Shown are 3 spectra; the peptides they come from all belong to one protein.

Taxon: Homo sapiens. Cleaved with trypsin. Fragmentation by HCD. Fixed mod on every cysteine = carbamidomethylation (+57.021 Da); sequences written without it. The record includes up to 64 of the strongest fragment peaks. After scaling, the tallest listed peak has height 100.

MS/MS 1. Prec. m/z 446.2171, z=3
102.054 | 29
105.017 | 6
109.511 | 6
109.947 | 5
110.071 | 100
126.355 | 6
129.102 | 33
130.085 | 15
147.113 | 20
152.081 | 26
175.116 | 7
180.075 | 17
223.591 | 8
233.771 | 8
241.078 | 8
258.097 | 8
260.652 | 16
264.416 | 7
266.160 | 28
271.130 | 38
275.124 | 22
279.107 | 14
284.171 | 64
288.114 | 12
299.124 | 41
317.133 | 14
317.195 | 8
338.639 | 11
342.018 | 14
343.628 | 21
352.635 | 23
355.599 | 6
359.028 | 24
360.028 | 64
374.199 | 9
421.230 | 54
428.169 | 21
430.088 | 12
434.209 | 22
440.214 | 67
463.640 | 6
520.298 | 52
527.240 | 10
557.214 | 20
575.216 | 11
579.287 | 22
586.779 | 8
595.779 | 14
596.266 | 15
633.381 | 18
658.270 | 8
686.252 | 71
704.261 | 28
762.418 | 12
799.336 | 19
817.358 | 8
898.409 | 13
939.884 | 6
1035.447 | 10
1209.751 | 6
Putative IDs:
1) [Acetyl]-HHEEEIVHHK 99%
Annotated peaks:
102.054 | 29 "E immonium"
105.017 | 6 "unassigned"
109.511 | 6 "unassigned"
109.947 | 5 "unassigned"
110.071 | 100 "H immonium"
126.355 | 6 "unassigned"
129.102 | 33 "y1-H2O"
130.085 | 15 "y1-NH3"
147.113 | 20 "y1"
152.081 | 26 "a1"
175.116 | 7 "unassigned"
180.075 | 17 "b1"
223.591 | 8 "b3 2+"
233.771 | 8 "unassigned"
241.078 | 8 "unassigned"
258.097 | 8 "unassigned"
260.652 | 16 "y4 2+"
264.416 | 7 "unassigned"
266.160 | 28 "y2-H2O"
271.130 | 38 "unassigned"
275.124 | 22 "int. HH"
279.107 | 14 "b4-H2O 2+"
284.171 | 64 "y2"
288.114 | 12 "b4 2+"
299.124 | 41 "b2-H2O"
317.133 | 14 "b2"
317.195 | 8 "y5 2+"
338.639 | 11 "unassigned"
342.018 | 14 "unassigned"
343.628 | 21 "b5-H2O 2+"
352.635 | 23 "b5 2+"
355.599 | 6 "unassigned"
359.028 | 24 "unassigned"
360.028 | 64 "unassigned"
374.199 | 9 "unassigned"
421.230 | 54 "y3"
428.169 | 21 "b3-H2O"
430.088 | 12 "unassigned"
434.209 | 22 "unassigned"
440.214 | 67 "p-H2O 3+"
463.640 | 6 "unassigned"
520.298 | 52 "y4"
527.240 | 10 "b8 2+"
557.214 | 20 "b4-H2O"
575.216 | 11 "b4"
579.287 | 22 "y9 2+"
586.779 | 8 "unassigned"
595.779 | 14 "unassigned"
596.266 | 15 "unassigned"
633.381 | 18 "y5"
658.270 | 8 "unassigned"
686.252 | 71 "b5-H2O"
704.261 | 28 "b5"
762.418 | 12 "y6"
799.336 | 19 "b6-H2O"
817.358 | 8 "unassigned"
898.409 | 13 "b7-H2O"
939.884 | 6 "unassigned"
1035.447 | 10 "b8-H2O"
1209.751 | 6 "unassigned"

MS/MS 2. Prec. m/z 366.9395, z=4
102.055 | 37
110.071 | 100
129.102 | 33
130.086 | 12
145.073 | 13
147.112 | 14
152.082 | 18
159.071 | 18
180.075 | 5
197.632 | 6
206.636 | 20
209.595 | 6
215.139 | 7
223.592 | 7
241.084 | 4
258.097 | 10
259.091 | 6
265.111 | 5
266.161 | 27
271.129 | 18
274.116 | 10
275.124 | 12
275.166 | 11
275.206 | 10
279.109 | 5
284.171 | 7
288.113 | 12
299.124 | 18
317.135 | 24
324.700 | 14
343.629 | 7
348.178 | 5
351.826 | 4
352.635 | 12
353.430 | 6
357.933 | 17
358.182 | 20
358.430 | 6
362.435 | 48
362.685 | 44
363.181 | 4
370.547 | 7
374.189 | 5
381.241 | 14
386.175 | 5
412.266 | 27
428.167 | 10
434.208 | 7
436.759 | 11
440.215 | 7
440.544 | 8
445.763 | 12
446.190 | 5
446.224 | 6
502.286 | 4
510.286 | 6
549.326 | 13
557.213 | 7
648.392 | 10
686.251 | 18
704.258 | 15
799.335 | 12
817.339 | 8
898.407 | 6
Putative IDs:
1) [Acetyl]-HHEEEIVHHKK 99%
Annotated peaks:
102.055 | 37 "E immonium"
110.071 | 100 "H immonium"
129.102 | 33 "y1-H2O"
130.086 | 12 "y1-NH3"
145.073 | 13 "unassigned"
147.112 | 14 "y1"
152.082 | 18 "a1"
159.071 | 18 "b2 2+"
180.075 | 5 "b1"
197.632 | 6 "unassigned"
206.636 | 20 "y3 2+"
209.595 | 6 "unassigned"
215.139 | 7 "unassigned"
223.592 | 7 "b3 2+"
241.084 | 4 "unassigned"
258.097 | 10 "unassigned"
259.091 | 6 "int. EE"
265.111 | 5 "unassigned"
266.161 | 27 "int. HK"
271.129 | 18 "unassigned"
274.116 | 10 "unassigned"
275.124 | 12 "int. HH"
275.166 | 11 "y4 2+"
275.206 | 10 "y2"
279.109 | 5 "b4-H2O 2+"
284.171 | 7 "unassigned"
288.113 | 12 "b4 2+"
299.124 | 18 "b2-H2O"
317.135 | 24 "b2"
324.700 | 14 "y5 2+"
343.629 | 7 "b5-H2O 2+"
348.178 | 5 "unassigned"
351.826 | 4 "b8 3+"
352.635 | 12 "b5 2+"
353.430 | 6 "unassigned"
357.933 | 17 "unassigned"
358.182 | 20 "unassigned"
358.430 | 6 "unassigned"
362.435 | 48 "p-H2O 4+"
362.685 | 44 "p-NH3 4+"
363.181 | 4 "unassigned"
370.547 | 7 "unassigned"
374.189 | 5 "unassigned"
381.241 | 14 "y6 2+"
386.175 | 5 "unassigned"
412.266 | 27 "y3"
428.167 | 10 "b3-H2O"
434.208 | 7 "unassigned"
436.759 | 11 "y7-H2O 2+"
440.215 | 7 "b10 3+"
440.544 | 8 "unassigned"
445.763 | 12 "y7 2+"
446.190 | 5 "unassigned"
446.224 | 6 "unassigned"
502.286 | 4 "int. VHHK"
510.286 | 6 "y8 2+"
549.326 | 13 "y4"
557.213 | 7 "b4-H2O"
648.392 | 10 "y5"
686.251 | 18 "b5-H2O"
704.258 | 15 "b5"
799.335 | 12 "b6-H2O"
817.339 | 8 "b6"
898.407 | 6 "b7-H2O"

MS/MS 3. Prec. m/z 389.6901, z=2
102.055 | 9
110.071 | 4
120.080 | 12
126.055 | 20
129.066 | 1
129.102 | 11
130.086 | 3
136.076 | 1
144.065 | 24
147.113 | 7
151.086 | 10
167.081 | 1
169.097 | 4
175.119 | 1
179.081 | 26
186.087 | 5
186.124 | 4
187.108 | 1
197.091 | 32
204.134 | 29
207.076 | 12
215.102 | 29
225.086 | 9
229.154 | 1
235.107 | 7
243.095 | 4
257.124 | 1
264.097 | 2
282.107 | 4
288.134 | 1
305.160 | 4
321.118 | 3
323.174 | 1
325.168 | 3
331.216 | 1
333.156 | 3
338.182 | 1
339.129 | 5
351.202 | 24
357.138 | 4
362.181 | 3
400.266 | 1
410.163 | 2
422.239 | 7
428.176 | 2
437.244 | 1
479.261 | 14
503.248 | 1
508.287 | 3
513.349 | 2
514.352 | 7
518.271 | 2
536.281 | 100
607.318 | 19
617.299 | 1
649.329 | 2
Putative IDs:
1) [Acetyl]-EAGGAFGK 99%
Annotated peaks:
102.055 | 9 "E immonium"
110.071 | 4 "unassigned"
120.080 | 12 "F immonium"
126.055 | 20 "unassigned"
129.066 | 1 "int. AG"
129.102 | 11 "y1-H2O"
130.086 | 3 "y1-NH3"
136.076 | 1 "unassigned"
144.065 | 24 "a1"
147.113 | 7 "y1"
151.086 | 10 "unassigned"
167.081 | 1 "unassigned"
169.097 | 4 "unassigned"
175.119 | 1 "unassigned"
179.081 | 26 "unassigned"
186.087 | 5 "int. AGG"
186.124 | 4 "y2-H2O"
187.108 | 1 "y2-NH3"
197.091 | 32 "unassigned"
204.134 | 29 "y2"
207.076 | 12 "unassigned"
215.102 | 29 "a2"
225.086 | 9 "b2-H2O"
229.154 | 1 "unassigned"
235.107 | 7 "unassigned"
243.095 | 4 "b2"
257.124 | 1 "int. AGGA"
264.097 | 2 "unassigned"
282.107 | 4 "b3-H2O"
288.134 | 1 "unassigned"
305.160 | 4 "unassigned"
321.118 | 3 "unassigned"
323.174 | 1 "unassigned"
325.168 | 3 "unassigned"
331.216 | 1 "unassigned"
333.156 | 3 "int. GGAF"
338.182 | 1 "unassigned"
339.129 | 5 "b4-H2O"
351.202 | 24 "y3"
357.138 | 4 "b4"
362.181 | 3 "unassigned"
400.266 | 1 "unassigned"
410.163 | 2 "b5-H2O"
422.239 | 7 "y4"
428.176 | 2 "b5"
437.244 | 1 "unassigned"
479.261 | 14 "y5"
503.248 | 1 "unassigned"
508.287 | 3 "unassigned"
513.349 | 2 "unassigned"
514.352 | 7 "unassigned"
518.271 | 2 "unassigned"
536.281 | 100 "y6"
607.318 | 19 "y7"
617.299 | 1 "unassigned"
649.329 | 2 "unassigned"

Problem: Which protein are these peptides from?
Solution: ATPase inhibitor, mitochondrial (ATP5IF1, Q9UII2).

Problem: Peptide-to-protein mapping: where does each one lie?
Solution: EAGGAFGK (42-49), HHEEEIVHHK (73-82), HHEEEIVHHKK (73-83).

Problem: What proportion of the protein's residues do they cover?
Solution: Coverage by residue: 19 of 106 (18%).